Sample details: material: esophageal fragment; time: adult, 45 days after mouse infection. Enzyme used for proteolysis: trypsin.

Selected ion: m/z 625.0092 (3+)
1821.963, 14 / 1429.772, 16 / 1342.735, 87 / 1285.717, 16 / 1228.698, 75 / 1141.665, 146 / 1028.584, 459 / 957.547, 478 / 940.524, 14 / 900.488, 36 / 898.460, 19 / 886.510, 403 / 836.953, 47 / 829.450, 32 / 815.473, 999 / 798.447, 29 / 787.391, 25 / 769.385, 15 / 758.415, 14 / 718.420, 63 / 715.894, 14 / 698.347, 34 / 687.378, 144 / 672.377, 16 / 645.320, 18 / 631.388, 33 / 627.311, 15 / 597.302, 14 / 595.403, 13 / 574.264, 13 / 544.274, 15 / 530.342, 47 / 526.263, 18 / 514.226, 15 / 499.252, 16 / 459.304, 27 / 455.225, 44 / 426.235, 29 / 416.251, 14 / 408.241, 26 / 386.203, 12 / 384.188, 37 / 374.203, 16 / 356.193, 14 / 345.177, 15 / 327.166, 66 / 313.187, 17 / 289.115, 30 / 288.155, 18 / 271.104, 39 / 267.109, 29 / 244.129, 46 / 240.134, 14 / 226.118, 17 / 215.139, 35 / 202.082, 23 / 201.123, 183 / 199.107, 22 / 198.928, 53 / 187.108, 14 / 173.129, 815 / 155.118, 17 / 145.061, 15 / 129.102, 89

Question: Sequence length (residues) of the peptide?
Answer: Length: 21 residues.

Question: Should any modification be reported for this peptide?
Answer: No, none.

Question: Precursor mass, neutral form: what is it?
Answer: 1872.006 Da, obtained as 3 × (m/z − 1.00728).

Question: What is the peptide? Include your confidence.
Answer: TVSGVSGGSLAAAPSTAGVRK [99%]

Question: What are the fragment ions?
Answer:
* 129.10 = y1-H2O
* 145.06 = int(SG)
* 173.13 = a2
* 187.11 = int(VS)
* 201.12 = b2
* 202.08 = int(SGG)
* 226.12 = int(VSG-H2O)
* 240.13 = int(AAP)
* 244.13 = int(VSG)
* 288.16 = b3
* 289.12 = int(SGGS)
* 327.17 = b4-H2O
* 345.18 = b4
* 408.24 = y8++
* 426.24 = b5-H2O
* 459.30 = y4
* 530.34 = y5
* 627.31 = b8-H2O
* 631.39 = y6
* 645.32 = b8
* 718.42 = y7
* 798.45 = y8-NH3
* 815.47 = y8
* 836.95 = y19++
* 886.51 = y9
* 898.46 = b11-H2O
* 940.52 = y10-NH3
* 957.55 = y10
* 1028.58 = y11
* 1141.67 = y12
* 1228.70 = y13
* 1285.72 = y14
* 1342.74 = y15
* 1429.77 = y16

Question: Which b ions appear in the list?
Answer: b2, b3, b4 and b8.

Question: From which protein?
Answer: Putative histone h1/h5 (G4V6K8), residues 2 to 22.

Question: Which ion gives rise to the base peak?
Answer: The ion y8 gives the peak at m/z 815.473; it corresponds to the last 8 residues (PSTAGVRK), charge 1+.

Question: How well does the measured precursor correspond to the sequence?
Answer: Against the calculated m/z of 625.0094, the error is -0.4 ppm.